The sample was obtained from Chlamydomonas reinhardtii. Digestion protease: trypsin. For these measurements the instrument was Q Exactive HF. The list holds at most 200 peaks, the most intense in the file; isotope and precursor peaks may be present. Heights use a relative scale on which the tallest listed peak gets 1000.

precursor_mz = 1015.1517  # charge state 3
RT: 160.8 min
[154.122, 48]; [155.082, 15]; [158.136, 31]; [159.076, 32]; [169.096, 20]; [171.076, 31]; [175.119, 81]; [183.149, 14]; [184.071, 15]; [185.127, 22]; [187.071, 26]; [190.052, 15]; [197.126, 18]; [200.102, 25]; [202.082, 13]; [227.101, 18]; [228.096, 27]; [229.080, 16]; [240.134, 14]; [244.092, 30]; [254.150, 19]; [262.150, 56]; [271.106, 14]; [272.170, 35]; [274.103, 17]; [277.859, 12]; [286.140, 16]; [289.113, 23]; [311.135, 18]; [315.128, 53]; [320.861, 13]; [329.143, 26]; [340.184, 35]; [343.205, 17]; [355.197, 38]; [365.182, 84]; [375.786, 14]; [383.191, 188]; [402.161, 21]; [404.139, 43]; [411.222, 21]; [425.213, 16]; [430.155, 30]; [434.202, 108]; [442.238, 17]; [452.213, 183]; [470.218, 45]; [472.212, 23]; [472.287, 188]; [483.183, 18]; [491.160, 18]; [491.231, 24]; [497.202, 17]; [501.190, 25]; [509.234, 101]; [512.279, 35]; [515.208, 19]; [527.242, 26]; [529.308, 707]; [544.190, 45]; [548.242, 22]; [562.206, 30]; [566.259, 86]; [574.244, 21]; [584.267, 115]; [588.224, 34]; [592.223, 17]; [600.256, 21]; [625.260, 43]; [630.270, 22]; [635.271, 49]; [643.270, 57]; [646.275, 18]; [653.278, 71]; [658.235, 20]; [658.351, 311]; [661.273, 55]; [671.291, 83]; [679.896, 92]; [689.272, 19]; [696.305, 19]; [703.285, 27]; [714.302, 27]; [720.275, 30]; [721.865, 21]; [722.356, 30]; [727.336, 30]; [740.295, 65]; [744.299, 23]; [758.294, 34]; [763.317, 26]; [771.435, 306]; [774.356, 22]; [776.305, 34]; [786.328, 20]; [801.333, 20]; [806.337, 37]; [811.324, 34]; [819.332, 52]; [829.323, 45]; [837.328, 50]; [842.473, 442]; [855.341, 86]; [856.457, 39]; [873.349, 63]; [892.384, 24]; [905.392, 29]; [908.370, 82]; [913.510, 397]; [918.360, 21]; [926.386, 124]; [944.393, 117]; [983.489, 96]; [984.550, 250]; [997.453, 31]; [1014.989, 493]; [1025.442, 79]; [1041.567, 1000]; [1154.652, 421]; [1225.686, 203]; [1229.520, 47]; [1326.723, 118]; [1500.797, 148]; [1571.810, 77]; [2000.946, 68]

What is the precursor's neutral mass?
Neutral mass: 3042.433 Da; formula: (m/z − 1.00728) × 3.

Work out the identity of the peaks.
175.119 is y(1), 262.150 is y(2), 472.287 is y(4), 529.308 is y(5), 658.351 is y(6), 771.435 is y(7), 842.473 is y(8), 913.510 is y(9), 984.550 is y(10), 1041.567 is y(11), 1154.652 is y(12), 1225.686 is y(13), 1326.723 is y(14), 1500.797 is y(16), 383.191 is b(4), 470.218 is b(5), 527.242 is b(6), 584.267 is b(7), 671.291 is b(8), 873.349 is b(10), 944.393 is b(11), 1229.520 is b(14), 512.279 is y(5)-NH3, 365.182 is b(4)-H2O, 452.213 is b(5)-H2O, 509.234 is b(6)-H2O, 566.259 is b(7)-H2O, 855.341 is b(10)-H2O, 926.386 is b(11)-H2O, 1025.442 is b(12)-H2O, 197.126 is a(2), 254.150 is a(3), 355.197 is a(4), 155.082 is internal-GP, 159.076 is internal-GT, 184.071 is internal-SGG-H2O, 185.127 is internal-AL, 187.071 is internal-DA, 200.102 is internal-AGA, 202.082 is internal-SGG, 244.092 is internal-DAG, 274.103 is internal-SDA, 286.140 is internal-DAV, 289.113 is internal-SGGS, 315.128 is internal-DAGA

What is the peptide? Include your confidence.
[-17.0265]-QLGTSGGSSDAVDAGADASSTALGAAALEGPLSR
How sure: almost certain